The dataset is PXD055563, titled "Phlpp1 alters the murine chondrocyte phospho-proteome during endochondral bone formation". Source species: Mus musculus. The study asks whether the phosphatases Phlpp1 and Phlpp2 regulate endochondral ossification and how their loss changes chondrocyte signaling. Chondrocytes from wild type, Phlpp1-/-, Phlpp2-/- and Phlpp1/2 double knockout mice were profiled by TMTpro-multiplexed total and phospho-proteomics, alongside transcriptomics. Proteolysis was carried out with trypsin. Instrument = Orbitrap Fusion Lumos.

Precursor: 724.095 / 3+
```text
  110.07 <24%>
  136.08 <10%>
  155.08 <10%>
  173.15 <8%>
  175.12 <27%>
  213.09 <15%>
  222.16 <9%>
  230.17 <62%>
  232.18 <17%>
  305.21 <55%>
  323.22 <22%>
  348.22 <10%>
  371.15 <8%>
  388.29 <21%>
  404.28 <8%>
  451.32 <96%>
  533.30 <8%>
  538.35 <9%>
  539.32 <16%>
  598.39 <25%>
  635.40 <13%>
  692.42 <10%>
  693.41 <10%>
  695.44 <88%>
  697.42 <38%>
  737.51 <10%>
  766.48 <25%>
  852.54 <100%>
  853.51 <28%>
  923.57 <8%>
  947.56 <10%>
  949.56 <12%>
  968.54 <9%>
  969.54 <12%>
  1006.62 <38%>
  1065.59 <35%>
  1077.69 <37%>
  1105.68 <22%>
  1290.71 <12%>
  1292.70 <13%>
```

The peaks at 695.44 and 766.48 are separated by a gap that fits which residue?
The distance between the peaks is 71.04, which fits the residue mass of alanine (A), 71.04.

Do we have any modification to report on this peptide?
Yes, it carries a TMTpro tag on the N-terminus, a TMTpro tag on K1, deamidation on N7 and a TMTpro tag on K12.

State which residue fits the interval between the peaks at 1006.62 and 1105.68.
The match is valine (V): gap 99.06, residue mass 99.07.

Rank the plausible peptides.
(tmtpro)-K(tmtpro)DPGVPN(deam)SAPFK(tmtpro)
Est. probability: 0.99
Next best: -

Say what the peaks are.
internal PG = 155.08, internal DP = 213.09, cleaved tag = 305.21, y3++ = 348.22, internal PN(deam)SA = 371.15, y1 = 451.32, y7++ = 533.30, y2 = 598.39, y3 = 695.44, b1 = 737.51, y4 = 766.48, b2 = 852.54, y5 = 853.51, y6 = 968.54, b4 = 1006.62, y7 = 1065.59, a5 = 1077.69, b5 = 1105.68